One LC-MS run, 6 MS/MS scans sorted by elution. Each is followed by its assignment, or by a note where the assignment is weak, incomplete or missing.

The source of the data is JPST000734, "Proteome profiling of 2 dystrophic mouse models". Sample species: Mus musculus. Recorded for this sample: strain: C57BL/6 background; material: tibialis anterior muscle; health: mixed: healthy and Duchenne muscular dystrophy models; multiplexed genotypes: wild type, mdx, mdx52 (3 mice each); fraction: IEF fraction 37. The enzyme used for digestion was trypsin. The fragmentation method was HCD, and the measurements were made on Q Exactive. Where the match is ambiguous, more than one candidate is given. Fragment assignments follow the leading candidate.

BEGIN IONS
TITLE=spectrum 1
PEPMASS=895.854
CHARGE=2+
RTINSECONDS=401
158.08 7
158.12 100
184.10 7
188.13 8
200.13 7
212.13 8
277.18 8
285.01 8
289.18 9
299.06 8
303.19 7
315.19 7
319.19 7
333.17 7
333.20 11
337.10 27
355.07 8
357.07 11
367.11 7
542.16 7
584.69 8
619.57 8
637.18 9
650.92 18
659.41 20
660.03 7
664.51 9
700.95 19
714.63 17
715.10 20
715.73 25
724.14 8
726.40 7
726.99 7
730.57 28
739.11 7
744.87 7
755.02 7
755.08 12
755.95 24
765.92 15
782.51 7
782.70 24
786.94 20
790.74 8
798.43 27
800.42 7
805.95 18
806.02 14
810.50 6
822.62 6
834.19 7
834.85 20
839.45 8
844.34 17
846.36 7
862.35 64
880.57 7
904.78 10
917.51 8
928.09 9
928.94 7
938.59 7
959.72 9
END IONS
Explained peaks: no assignments
Hits: unknown

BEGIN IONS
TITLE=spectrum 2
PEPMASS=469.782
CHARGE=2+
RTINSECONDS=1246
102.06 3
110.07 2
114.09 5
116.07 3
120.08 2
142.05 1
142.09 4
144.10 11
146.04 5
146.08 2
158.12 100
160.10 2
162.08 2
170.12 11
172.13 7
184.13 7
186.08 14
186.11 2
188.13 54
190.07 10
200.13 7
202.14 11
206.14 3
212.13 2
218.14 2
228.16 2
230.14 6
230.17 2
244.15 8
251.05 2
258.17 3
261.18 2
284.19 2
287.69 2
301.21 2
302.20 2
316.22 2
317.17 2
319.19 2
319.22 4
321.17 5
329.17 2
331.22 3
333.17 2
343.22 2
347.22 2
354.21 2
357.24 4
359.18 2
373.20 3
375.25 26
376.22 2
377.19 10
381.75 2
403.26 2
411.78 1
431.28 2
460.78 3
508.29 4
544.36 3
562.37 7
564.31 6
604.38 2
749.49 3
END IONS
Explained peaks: no assignments
Hits: unidentified

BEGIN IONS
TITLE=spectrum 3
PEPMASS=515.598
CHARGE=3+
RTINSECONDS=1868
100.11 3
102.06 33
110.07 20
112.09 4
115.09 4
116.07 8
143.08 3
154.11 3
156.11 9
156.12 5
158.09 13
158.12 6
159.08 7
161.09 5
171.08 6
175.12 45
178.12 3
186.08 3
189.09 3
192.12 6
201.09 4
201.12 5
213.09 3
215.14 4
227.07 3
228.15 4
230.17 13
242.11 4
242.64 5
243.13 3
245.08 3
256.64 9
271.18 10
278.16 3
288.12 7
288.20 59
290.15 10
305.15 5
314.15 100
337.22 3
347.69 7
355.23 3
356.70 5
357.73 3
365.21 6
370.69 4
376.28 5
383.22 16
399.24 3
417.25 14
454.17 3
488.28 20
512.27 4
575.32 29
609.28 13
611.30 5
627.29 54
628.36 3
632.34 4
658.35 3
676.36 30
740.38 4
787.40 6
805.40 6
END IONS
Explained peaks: no assignments
Hits: no confident match

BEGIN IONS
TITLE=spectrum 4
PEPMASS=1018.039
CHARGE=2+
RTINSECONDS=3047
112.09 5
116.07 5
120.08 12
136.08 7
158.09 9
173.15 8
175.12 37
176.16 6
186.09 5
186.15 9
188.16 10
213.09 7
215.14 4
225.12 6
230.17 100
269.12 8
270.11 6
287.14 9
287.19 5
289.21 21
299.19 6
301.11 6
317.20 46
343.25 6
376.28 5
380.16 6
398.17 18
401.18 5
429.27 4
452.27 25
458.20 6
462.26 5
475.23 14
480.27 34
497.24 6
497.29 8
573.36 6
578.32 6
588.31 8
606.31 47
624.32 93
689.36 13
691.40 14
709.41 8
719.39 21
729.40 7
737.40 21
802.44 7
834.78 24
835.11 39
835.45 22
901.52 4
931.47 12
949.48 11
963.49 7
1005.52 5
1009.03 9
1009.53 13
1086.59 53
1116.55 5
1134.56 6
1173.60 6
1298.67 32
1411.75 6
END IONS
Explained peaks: no assignments
Hits: no confident match

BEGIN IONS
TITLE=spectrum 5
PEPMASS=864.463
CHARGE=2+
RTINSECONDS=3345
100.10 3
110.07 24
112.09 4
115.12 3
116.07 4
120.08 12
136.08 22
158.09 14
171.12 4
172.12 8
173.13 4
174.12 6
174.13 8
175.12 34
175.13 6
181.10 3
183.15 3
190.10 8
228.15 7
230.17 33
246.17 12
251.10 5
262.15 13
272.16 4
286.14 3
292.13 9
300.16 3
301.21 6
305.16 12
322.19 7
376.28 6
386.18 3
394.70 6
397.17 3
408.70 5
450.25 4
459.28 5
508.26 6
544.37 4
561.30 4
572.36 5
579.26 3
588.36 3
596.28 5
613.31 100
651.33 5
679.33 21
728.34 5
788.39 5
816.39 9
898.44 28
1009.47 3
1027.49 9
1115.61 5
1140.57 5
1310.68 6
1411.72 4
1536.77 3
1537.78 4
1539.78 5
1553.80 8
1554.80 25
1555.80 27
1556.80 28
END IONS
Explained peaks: no assignments
Hits: none found

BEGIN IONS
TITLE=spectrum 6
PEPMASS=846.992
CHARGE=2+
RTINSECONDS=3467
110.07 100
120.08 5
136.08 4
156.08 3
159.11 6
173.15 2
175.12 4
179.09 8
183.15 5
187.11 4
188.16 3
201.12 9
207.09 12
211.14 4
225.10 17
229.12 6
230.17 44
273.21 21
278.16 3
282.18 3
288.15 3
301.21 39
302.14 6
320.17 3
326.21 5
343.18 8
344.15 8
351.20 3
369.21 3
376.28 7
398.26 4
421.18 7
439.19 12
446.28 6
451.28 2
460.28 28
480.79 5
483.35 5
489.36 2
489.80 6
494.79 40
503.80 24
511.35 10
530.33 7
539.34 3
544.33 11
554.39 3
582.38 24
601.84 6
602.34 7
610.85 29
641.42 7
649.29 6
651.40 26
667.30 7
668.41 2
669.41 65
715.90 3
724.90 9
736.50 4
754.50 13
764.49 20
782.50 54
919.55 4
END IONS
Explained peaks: 301.21: b1; 398.26: b2; 511.35: b3; 582.38: b4; 669.41: b5; 782.50: b6; 919.55: b7; 460.28: b7^2; 503.80: b8^2; 610.85: b10^2; 724.90: b12^2; 651.40: b5-18; 764.49: b6-18; 451.28: b7-18^2; 494.79: b8-18^2; 544.33: b9-18^2; 601.84: b10-18^2; 715.90: b12-18^2; 273.21: a1; 483.35: a3; 554.39: a4; 641.42: a5; 754.50: a6; 159.11: int. SV-28; 183.15: int. PI-28; 187.11: int. SV; 201.12: int. SI; 207.09: int. HS-18; 211.14: int. PI; 225.10: int. HS; 229.12: int. DL; 282.18: int. PIA; 302.14: int. SVD; 344.15: int. DLD; 369.21: int. PIAS; 439.19: int. HSVD; 110.07: Imm-H; 230.17: whole tag; 602.34: b10-18^2 isotope
Hits:
  [TMT6plex]-APIASIHSVDLDLL (prob. 85%)
Modifications: a TMT 6/10/11-plex tag on the N-terminus
Calculated monoisotopic mass: 1691.9661 Da
Explained intensity: 86%
Order not shown by the fragments: V9-D10, L11-D12